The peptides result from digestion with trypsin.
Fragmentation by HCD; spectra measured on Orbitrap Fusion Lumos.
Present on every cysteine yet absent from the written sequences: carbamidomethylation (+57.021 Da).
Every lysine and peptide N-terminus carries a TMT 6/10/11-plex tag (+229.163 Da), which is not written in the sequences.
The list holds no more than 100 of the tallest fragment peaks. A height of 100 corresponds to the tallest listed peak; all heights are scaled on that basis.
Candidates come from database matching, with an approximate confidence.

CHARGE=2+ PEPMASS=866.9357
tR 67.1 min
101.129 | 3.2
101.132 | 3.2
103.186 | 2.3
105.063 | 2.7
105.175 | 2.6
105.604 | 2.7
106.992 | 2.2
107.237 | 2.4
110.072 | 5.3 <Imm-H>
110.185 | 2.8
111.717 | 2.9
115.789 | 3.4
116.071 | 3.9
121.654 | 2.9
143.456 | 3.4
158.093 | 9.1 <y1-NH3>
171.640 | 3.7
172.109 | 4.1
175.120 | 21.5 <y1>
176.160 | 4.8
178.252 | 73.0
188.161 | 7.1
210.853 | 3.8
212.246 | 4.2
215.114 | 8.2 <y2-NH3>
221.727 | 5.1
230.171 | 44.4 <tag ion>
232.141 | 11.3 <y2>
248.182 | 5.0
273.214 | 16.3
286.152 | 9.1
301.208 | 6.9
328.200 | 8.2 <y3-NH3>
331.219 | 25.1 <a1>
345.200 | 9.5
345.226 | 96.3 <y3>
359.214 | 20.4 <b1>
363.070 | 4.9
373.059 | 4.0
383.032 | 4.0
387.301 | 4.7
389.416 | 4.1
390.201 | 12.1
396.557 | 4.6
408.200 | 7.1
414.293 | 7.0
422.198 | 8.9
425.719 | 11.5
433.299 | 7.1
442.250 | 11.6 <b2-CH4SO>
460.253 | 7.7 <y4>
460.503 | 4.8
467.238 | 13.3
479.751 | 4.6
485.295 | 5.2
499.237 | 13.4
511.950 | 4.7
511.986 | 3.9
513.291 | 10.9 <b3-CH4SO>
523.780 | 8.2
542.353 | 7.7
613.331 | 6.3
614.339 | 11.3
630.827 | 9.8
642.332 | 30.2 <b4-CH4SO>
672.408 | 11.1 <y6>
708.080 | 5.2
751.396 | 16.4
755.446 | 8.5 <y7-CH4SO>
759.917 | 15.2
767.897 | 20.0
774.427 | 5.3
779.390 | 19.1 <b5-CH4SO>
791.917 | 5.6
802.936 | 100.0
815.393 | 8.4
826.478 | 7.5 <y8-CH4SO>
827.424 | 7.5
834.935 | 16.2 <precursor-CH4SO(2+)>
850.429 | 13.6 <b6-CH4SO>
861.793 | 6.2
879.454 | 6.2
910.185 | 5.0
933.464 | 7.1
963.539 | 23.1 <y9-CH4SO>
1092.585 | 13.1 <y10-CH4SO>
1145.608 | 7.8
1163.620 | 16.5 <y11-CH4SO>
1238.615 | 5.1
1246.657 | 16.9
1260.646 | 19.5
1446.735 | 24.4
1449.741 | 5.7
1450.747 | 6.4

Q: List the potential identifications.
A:
1) EM[Oxidation]AEHAM[Oxidation]LVDLGR, probability 99%

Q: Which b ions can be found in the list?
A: b1.

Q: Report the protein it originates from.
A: Anthranilate synthase (Dhaf_4375, B8FVH8), residues 322 to 334.

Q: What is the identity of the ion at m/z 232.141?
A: m/z 232.141, ion y2, the last 2 residues (GR), charge 1+.